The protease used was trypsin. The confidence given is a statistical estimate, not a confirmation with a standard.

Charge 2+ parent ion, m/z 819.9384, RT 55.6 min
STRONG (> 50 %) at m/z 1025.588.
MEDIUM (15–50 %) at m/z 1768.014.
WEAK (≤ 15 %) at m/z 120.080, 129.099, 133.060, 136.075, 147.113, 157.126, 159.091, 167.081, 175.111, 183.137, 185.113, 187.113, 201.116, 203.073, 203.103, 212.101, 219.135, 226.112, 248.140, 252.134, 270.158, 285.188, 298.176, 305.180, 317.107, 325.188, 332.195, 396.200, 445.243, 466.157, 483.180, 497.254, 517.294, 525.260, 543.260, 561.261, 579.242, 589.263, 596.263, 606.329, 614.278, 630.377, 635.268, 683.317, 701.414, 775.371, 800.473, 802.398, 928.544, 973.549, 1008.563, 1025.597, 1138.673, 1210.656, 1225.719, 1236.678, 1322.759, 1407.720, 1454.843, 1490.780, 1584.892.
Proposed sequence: SDNPSLPQVAIGWVR
Probability: 0.90
Formula: C73H115N21O22
Monoisotopic mass: 1637.8526 Da
Share of listed intensity explained: 51%
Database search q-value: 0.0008
Observed mass: 1637.862 Da
Residues the ladder does not order: S1-N3, G12-R15
Ions assigned:
y4	517.29
y5	630.38
y6	701.41
y7	800.47
y8	928.54
y9	1025.59
y10	1138.67
y11	1225.72
y12	1322.76
b3	317.11
b6	614.28
y9-NH3	1008.56
b5-H2O	483.18
b6-H2O	596.26
internal-NP	212.10
internal-PSL	298.18
internal-PQV	325.19
immonium W	159.09